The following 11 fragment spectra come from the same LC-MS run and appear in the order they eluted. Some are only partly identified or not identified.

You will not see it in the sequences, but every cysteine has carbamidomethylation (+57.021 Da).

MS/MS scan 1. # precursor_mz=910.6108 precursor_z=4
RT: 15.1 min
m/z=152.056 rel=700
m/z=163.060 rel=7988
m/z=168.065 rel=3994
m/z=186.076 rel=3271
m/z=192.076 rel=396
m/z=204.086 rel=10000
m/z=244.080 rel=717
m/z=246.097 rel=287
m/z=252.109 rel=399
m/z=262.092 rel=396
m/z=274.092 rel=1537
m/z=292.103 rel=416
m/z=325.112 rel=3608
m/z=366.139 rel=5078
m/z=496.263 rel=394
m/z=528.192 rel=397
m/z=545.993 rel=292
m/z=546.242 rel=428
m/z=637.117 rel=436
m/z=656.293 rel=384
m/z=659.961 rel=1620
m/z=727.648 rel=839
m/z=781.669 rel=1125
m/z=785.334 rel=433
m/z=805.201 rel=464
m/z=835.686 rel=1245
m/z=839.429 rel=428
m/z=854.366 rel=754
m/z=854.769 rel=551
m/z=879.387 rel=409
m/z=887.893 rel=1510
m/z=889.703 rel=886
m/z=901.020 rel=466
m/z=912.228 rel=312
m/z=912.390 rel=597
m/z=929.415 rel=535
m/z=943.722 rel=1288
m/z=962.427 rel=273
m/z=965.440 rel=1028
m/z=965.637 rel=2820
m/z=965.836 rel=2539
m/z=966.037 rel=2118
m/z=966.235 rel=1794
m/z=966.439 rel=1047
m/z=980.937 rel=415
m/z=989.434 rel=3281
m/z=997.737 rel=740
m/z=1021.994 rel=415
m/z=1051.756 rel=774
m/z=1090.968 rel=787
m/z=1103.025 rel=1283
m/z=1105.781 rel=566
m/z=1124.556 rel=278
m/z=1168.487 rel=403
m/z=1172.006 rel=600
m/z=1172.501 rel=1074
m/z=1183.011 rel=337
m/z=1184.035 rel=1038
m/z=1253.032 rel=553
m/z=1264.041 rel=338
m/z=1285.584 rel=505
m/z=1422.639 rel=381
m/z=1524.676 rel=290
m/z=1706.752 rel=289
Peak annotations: {"y4": 496.263, "y5": 656.293, "y6": 785.334, "y11": 1285.584, "y12": 1422.639, "b2": 252.109, "HexNAc-2H2O": 168.065, "HexNAc-H2O": 186.076, "HexNAc": 204.086, "HexHexNAc": 366.139, "Hex2HexNAc": 528.192, "Y2(4+)": 545.993, "Y1(3+)": 659.961, "Y2(3+)": 727.648, "Y3(3+)": 781.669, "Y4(3+)": 835.686, "Y0(2+)": 887.893, "Y5(3+)": 889.703, "Y1(2+)": 989.434, "Y2(2+)": 1090.968, "Y3(2+)": 1172.006, "Y4(2+)": 1253.032, "Y2(4+) 13C": 546.242, "Y3(2+) 13C": 1172.501}
Assignment: NHTHGACLVECPSHR, glycosylated (about 1865 Da of glycan, composition uncertain) (strong, 90%)

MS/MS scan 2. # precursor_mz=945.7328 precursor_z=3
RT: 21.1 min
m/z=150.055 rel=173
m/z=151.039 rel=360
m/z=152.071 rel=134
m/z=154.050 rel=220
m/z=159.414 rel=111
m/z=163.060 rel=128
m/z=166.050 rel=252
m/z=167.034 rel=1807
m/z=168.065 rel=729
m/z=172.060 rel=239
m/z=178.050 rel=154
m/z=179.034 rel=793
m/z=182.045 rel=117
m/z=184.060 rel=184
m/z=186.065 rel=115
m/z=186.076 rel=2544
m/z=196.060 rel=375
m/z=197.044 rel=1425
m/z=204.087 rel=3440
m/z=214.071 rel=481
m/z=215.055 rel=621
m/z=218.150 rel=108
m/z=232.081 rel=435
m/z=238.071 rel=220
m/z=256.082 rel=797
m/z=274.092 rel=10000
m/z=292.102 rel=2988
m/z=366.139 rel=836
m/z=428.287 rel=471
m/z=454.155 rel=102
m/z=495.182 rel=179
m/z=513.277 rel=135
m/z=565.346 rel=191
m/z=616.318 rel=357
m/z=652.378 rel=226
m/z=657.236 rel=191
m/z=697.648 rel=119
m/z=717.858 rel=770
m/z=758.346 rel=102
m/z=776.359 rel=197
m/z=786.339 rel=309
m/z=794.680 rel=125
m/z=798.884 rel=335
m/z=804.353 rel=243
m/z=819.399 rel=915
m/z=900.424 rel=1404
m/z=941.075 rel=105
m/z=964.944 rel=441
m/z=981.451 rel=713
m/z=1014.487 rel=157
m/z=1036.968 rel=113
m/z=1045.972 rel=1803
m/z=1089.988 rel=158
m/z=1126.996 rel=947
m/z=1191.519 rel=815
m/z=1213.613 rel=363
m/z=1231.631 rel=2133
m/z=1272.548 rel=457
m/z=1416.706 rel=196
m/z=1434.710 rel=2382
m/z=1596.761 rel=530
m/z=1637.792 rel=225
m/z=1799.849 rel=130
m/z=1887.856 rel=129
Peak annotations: {"y2": 218.150, "y4": 428.287, "y5": 565.346, "y6": 652.378, "b7": 804.353, "b9": 1014.487, "b7-H2O": 786.339, "a7": 776.359, "HexNAc-2H2O": 168.065, "HexNAc-H2O": 186.076, "HexNAc": 204.087, "NeuAc-H2O": 274.092, "NeuAc": 292.102, "HexHexNAc": 366.139, "Y0(2+)": 616.318, "HexHexNAcNeuAc": 657.236, "Y1(2+)": 717.858, "Y0": 1231.631, "Y1": 1434.710}
Assignment: EYSTVSHPIAK + O-linked sugar of composition HexNAc2Hex2NeuAc3 (+1603.551 Da) (site open) (strong, 90%)

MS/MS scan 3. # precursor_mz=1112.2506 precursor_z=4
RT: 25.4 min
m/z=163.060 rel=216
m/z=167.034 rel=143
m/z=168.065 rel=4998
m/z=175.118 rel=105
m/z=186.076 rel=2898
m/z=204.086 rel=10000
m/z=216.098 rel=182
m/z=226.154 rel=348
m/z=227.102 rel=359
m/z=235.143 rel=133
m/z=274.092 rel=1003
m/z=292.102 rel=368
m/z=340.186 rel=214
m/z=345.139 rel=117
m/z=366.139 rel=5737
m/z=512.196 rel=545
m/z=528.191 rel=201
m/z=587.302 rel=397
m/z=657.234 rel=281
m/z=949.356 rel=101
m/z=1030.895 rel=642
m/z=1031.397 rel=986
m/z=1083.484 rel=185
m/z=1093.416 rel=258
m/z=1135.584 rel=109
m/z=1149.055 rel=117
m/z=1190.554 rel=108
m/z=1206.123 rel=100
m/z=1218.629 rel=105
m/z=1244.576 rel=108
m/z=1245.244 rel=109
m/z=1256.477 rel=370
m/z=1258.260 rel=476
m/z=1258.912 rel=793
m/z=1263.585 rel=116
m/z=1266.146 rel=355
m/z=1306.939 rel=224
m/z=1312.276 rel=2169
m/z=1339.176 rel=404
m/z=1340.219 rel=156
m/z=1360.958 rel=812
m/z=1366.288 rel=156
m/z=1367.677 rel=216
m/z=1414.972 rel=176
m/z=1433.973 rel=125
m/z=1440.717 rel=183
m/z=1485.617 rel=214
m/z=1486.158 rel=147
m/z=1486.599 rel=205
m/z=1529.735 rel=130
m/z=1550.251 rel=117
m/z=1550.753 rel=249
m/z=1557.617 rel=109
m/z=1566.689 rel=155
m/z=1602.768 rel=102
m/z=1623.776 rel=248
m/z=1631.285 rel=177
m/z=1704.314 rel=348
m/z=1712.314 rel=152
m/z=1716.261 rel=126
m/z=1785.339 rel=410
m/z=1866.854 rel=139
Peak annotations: no assignments
Assignment: no reliable match

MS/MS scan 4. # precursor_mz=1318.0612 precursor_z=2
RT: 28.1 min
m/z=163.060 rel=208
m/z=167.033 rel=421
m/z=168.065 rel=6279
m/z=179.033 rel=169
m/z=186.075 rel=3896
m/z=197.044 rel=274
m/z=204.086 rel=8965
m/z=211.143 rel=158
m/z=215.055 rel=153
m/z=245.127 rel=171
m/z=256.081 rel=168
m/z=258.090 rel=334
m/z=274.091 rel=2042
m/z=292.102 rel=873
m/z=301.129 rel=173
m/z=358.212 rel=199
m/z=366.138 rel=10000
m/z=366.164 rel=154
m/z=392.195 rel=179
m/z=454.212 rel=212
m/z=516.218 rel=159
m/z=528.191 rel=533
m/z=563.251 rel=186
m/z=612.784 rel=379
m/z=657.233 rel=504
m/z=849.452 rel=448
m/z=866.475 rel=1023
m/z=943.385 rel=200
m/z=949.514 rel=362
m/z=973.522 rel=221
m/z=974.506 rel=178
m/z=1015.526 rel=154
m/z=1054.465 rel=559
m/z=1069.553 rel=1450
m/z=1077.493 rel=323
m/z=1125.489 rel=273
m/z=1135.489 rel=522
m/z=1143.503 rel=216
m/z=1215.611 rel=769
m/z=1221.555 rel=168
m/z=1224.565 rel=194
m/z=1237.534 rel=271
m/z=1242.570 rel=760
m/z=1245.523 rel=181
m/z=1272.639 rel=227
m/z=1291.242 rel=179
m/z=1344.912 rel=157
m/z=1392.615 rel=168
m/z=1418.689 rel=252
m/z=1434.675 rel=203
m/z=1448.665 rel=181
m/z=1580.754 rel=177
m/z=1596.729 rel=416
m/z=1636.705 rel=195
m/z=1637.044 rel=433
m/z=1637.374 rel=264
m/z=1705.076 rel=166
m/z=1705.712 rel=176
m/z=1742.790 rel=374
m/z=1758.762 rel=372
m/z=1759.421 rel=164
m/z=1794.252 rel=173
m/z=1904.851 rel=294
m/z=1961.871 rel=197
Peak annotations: {"b2": 211.143, "b3": 358.212, "HexNAc-2H2O": 168.065, "HexNAc-H2O": 186.075, "HexNAc": 204.086, "HexHexNAc": 366.138, "Hex2HexNAc": 528.191, "Y0": 866.475, "Y1": 1069.553, "Y1+Fuc": 1215.611, "Y2": 1272.639, "Y2+Fuc": 1418.689, "Y3": 1434.675, "Y4": 1596.729, "Y5": 1758.762, "internal PF": 245.127, "internal PFF": 392.195}
Assignment: LPFFTNK plus an N-glycan near 1769 Da; its composition is open (strong, 90%)

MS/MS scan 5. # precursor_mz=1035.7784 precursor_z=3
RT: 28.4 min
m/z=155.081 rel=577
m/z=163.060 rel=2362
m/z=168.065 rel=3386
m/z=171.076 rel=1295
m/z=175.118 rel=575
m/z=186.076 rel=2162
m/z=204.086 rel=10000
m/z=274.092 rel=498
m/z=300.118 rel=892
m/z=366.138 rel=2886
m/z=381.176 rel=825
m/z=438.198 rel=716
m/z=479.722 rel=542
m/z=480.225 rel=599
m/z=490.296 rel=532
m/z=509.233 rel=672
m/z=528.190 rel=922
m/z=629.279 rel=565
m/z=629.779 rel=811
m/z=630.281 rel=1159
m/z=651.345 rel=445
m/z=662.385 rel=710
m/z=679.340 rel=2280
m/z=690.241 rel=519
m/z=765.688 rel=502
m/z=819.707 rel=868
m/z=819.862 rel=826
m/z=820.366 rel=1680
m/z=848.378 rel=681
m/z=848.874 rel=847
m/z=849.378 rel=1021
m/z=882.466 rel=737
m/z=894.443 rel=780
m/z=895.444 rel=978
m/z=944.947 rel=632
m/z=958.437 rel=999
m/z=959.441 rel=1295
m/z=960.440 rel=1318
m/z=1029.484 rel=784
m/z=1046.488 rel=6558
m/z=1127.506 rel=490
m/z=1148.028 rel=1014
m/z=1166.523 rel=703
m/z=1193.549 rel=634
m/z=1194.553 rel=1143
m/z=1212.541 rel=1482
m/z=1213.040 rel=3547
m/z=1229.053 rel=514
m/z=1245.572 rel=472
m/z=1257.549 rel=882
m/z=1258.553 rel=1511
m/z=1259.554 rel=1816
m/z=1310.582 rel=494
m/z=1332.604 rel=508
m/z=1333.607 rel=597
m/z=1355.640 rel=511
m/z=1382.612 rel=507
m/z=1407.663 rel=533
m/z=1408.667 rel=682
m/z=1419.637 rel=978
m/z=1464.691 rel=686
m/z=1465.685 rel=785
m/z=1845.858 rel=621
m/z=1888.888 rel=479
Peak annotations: {"y1": 175.118, "y4": 490.296, "y6": 662.385, "y8": 882.466, "y11": 1245.572, "y12": 1332.604, "y13": 1419.637, "y13-CH4SO": 1355.640, "HexNAc-2H2O": 168.065, "HexNAc-H2O": 186.076, "HexNAc": 204.086, "HexHexNAc": 366.138, "Hex2HexNAc": 528.190, "Y2(3+)": 765.688, "Y3(3+)": 819.707, "Y0(2+)": 944.947, "Y1(2+)": 1046.488, "Y2(2+)": 1148.028, "Y3(2+)": 1229.053, "Y0": 1888.888, "y12 13C": 1333.607}
Assignment: LENLSSSEM[+15.9949]GYTATLTR plus an N-glycan near 1216 Da; its composition is open (strong, 90%)

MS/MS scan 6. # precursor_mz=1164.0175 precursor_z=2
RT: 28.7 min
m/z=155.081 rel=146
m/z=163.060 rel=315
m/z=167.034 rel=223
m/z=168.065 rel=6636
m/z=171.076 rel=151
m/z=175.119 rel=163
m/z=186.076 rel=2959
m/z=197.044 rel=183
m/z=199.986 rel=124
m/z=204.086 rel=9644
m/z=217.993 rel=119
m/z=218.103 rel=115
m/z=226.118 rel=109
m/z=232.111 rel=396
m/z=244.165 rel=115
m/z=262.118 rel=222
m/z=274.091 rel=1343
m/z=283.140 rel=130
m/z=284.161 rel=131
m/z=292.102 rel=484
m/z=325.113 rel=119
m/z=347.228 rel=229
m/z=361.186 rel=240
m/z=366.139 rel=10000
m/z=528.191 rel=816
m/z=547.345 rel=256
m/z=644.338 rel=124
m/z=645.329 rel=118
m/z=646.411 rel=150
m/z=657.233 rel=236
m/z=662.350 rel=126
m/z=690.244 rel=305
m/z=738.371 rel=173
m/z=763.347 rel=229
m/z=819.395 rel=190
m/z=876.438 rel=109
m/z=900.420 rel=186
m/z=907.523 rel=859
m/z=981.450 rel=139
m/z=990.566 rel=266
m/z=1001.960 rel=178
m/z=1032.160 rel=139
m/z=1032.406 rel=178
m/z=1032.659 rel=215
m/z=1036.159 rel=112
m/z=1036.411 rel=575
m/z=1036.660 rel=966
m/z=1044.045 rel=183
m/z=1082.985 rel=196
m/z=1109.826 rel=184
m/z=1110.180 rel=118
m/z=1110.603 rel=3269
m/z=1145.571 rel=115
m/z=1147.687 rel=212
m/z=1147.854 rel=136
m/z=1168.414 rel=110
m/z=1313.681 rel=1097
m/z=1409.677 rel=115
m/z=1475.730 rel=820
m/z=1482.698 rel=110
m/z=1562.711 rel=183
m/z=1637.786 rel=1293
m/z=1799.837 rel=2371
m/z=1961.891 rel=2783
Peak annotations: {"y3": 347.228, "y5": 547.345, "y6": 646.411, "b2": 262.118, "b3": 361.186, "b6": 662.350, "b6-H2O": 644.338, "b6-NH3": 645.329, "HexNAc-2H2O": 168.065, "HexNAc-H2O": 186.076, "HexNAc": 204.086, "HexHexNAc": 366.139, "Hex2HexNAc": 528.191, "Y3(2+)": 738.371, "Y4(2+)": 819.395, "Y5(2+)": 900.420, "Y0": 907.523, "Y1": 1110.603, "Y2": 1313.681, "Y3": 1475.730, "Y4": 1637.786, "Y5": 1799.837}
Assignment: FNVSLTVK plus an N-glycan near 1420 Da; its composition is open (strong, 90%)

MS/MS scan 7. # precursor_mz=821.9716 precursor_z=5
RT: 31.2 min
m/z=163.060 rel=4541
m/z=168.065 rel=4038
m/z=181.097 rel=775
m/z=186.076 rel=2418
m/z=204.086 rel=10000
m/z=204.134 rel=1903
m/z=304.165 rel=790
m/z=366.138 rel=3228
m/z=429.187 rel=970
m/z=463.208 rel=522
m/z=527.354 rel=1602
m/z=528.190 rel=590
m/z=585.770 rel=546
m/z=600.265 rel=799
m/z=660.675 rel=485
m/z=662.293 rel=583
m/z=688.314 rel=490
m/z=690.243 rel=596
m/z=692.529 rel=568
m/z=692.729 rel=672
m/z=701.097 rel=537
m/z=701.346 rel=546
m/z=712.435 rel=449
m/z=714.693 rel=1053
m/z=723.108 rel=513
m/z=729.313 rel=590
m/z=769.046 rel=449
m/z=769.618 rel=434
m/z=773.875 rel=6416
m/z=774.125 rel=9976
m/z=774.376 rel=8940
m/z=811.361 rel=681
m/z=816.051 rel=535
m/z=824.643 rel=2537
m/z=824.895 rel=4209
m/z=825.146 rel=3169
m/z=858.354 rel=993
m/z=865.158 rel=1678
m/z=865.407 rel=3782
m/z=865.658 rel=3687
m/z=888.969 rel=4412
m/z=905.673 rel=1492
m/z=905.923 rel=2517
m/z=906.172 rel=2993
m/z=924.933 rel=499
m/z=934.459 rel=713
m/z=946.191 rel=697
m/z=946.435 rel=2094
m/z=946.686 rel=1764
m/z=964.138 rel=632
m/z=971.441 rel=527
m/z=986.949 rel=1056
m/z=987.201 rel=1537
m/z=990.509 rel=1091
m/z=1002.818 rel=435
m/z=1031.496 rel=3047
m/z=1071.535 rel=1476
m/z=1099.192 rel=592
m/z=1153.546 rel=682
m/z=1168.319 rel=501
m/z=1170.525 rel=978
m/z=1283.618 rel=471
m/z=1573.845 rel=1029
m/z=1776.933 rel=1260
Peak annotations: {"y3": 463.208, "y4": 600.265, "y5": 729.313, "y6": 858.354, "y7": 971.441, "y9": 1170.525, "y9(2+)": 585.770, "y10": 1283.618, "b3": 429.187, "HexNAc-2H2O": 168.065, "HexNAc-H2O": 186.076, "HexNAc": 204.086, "HexHexNAc": 366.138, "Hex2HexNAc": 528.190, "Y0(4+)": 723.108, "Y1(4+)": 773.875, "Y2(4+)": 824.643, "Y3(4+)": 865.158, "Y4(4+)": 905.673, "Y5(4+)": 946.191, "Y1(3+)": 1031.496, "Y2(3+)": 1099.192, "Y1(4+) 13C": 774.125, "Y1(4+) 13C2": 774.376, "Y2(4+) 13C": 824.895, "Y2(4+) 13C2": 825.146, "Y3(4+) 13C": 865.407, "Y3(4+) 13C2": 865.658, "Y4(4+) 13C": 905.923, "Y4(4+) 13C2": 906.172, "Y5(4+) 13C": 946.435, "Y5(4+) 13C2": 946.686}
Assignment: YQHLATLAHN[+1216.4229]QSEIIAQLEEHCQR (strong, 90%)
Calculated mass: 4104.8216 Da
Share of listed intensity explained: 72%
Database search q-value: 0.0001
Order not shown by the fragments: Y1-H3, L4-I14, A16-Q17, C22-R24

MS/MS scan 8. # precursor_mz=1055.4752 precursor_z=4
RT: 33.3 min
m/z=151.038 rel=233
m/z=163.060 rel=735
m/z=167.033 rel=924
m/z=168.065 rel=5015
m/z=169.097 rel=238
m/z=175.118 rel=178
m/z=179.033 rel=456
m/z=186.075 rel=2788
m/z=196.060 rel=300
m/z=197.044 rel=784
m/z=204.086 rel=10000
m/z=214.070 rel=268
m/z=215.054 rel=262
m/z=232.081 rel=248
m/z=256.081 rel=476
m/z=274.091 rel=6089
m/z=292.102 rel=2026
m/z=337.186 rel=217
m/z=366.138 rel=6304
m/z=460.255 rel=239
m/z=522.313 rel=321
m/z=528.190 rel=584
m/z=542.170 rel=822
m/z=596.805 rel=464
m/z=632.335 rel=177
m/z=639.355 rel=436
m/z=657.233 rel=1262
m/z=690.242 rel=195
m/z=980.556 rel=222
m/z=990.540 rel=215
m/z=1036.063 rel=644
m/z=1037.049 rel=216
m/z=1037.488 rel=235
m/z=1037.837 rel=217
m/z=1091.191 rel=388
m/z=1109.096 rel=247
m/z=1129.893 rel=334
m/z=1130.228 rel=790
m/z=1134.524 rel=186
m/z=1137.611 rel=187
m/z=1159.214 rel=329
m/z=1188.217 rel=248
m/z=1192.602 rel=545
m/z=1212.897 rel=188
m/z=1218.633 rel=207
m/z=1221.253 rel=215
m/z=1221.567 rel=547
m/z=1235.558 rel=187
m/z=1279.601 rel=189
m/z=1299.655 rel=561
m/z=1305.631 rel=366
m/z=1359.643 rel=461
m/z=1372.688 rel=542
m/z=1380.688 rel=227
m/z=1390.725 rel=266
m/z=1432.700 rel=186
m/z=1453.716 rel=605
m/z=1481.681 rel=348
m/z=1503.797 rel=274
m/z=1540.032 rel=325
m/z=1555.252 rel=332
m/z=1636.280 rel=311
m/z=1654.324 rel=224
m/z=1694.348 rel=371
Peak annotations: no assignments
Assignment: no peptide assigned

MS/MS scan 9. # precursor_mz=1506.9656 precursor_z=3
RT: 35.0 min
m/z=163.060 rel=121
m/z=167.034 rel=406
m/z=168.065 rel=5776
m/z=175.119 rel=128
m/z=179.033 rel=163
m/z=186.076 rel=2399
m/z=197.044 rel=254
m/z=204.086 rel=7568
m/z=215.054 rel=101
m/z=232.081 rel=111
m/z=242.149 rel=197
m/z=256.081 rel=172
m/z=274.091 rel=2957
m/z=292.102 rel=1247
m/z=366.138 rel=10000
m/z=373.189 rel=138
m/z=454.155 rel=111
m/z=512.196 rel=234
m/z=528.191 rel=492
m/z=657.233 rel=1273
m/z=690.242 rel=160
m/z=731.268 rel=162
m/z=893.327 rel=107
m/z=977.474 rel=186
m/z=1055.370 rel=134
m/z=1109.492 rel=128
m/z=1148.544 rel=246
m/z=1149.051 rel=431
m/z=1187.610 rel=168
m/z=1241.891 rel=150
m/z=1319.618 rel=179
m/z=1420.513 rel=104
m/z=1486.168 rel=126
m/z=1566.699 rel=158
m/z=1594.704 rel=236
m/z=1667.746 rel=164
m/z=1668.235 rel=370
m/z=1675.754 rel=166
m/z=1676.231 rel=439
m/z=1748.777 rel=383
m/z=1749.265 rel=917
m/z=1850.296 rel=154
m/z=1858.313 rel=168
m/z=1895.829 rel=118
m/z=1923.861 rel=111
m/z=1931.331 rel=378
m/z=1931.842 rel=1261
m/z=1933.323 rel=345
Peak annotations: no assignments
Assignment: no confident match

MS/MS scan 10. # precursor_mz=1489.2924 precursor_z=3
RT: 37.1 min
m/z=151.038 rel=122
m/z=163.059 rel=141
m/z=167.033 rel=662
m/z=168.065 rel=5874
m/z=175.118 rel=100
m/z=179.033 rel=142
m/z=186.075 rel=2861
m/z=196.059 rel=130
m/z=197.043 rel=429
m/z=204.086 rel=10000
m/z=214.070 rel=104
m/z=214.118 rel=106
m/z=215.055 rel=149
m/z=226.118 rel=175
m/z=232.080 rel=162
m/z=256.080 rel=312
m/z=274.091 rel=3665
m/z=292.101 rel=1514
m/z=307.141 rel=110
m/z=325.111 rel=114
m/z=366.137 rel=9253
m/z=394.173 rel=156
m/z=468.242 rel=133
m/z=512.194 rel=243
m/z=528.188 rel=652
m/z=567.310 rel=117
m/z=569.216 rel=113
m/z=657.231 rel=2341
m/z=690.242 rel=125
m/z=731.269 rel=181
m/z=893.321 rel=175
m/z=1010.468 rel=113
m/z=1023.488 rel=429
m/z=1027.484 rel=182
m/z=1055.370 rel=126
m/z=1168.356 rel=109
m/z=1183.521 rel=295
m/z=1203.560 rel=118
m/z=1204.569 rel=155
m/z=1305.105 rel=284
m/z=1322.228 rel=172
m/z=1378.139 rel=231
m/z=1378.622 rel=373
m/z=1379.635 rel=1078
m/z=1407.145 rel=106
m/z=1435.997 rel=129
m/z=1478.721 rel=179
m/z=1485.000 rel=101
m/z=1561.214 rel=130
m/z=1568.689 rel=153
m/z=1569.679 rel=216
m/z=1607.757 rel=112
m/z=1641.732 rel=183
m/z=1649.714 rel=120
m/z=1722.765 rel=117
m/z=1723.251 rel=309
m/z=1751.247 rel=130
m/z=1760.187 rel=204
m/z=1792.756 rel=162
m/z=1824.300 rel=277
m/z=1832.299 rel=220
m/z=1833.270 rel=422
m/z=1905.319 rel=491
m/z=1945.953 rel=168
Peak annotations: {"y2": 307.141, "y3": 394.173, "y9": 1023.488, "y10": 1183.521, "y12": 1379.635, "y13": 1478.721, "y14": 1607.757, "y17": 1945.953, "b2": 214.118, "b9": 1027.484, "b9-NH3": 1010.468, "HexNAc-2H2O": 168.065, "HexNAc-H2O": 186.075, "HexNAc": 204.086, "NeuAc-H2O": 274.091, "NeuAc": 292.101, "HexHexNAc": 366.137, "HexHexNAcFuc": 512.194, "Hex2HexNAc": 528.188, "HexHexNAcNeuAc": 657.231, "Y0(2+)": 1203.560, "Y1(2+)": 1305.105, "Y1+Fuc(2+)": 1378.139, "Y4(2+)": 1568.689, "Y5(2+)": 1649.714, "internal PQ": 226.118, "internal PQLE": 468.242, "internal PQLEV": 567.310}
Assignment: N[+2059.7349]VSCPQLEVPVCPSGFQLSCK (strong, 90%)
Calculated mass: 4464.8527 Da
Share of listed intensity explained: 85%
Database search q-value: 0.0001
Order not shown by the fragments: N1-V2, S3-C4, P5-L7, P10-V11, P13-L18, C20-K21

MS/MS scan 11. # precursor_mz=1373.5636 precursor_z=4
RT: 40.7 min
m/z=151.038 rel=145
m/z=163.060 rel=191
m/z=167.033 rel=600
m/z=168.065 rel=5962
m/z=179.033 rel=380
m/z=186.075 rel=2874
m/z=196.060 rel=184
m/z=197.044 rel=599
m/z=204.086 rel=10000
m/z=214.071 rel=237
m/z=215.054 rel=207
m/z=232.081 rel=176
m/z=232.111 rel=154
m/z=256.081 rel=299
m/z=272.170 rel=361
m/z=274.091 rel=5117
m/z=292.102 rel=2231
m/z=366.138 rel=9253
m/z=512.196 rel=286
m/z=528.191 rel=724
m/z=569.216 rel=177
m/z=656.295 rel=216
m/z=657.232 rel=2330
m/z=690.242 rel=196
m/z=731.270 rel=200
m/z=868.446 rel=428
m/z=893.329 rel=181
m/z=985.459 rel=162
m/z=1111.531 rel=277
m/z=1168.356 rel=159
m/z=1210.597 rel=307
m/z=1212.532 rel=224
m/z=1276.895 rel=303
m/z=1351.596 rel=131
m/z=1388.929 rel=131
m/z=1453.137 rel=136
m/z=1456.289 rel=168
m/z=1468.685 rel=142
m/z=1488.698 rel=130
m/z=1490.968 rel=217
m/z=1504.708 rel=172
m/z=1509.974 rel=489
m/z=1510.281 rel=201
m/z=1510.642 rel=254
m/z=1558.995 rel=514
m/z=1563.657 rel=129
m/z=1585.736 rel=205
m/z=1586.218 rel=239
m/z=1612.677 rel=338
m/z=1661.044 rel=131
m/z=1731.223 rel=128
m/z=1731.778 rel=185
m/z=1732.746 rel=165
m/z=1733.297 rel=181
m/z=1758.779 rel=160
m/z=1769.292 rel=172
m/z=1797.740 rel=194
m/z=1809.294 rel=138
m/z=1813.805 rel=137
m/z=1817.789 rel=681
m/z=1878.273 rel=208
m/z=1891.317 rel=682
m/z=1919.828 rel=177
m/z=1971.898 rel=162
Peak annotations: no assignments
Assignment: unidentified

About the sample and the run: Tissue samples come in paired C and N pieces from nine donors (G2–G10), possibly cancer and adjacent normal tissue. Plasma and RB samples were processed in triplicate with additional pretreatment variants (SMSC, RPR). Proteolytic enzyme: trypsin. Acquired with HCD fragmentation.